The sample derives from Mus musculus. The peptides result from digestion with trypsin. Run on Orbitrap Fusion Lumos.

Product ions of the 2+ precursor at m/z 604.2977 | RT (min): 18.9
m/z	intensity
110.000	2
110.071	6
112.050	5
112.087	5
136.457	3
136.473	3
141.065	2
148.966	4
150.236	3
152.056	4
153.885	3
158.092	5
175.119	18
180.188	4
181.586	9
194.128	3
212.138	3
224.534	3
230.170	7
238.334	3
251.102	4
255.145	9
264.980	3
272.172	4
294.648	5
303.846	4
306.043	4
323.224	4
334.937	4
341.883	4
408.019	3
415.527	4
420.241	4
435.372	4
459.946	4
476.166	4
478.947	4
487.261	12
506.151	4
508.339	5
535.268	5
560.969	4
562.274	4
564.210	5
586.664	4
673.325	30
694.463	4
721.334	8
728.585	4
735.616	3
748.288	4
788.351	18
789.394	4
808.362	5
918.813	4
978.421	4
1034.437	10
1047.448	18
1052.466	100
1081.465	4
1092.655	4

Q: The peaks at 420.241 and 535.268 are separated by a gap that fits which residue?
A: The observed gap, 115.027, agrees with the residue mass of aspartate (D), 115.027.

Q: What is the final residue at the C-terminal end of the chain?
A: Arginine, R.

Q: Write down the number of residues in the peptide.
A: Residues: 8.

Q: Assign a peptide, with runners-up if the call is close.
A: (tmtpro)-DDGESQPR, probability 0.99

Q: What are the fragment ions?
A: 175.119 is y1, 272.172 is y2, 487.261 is y4, 673.325 is y6, 788.351 is y7, 420.241 is b1, 535.268 is b2, 721.334 is b4, 808.362 is b5, 158.092 is y1-17, 255.145 is y2-17, 112.087 is imm. R-17

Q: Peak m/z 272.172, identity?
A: m/z 272.172 represents y2, namely the last 2 residues (PR), charge 1+.

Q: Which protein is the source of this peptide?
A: 182 kDa tankyrase-1-binding protein (Tnks1bp1, P58871), residues 560 to 567.

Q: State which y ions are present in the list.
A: y1, y2, y4, y6 and y7.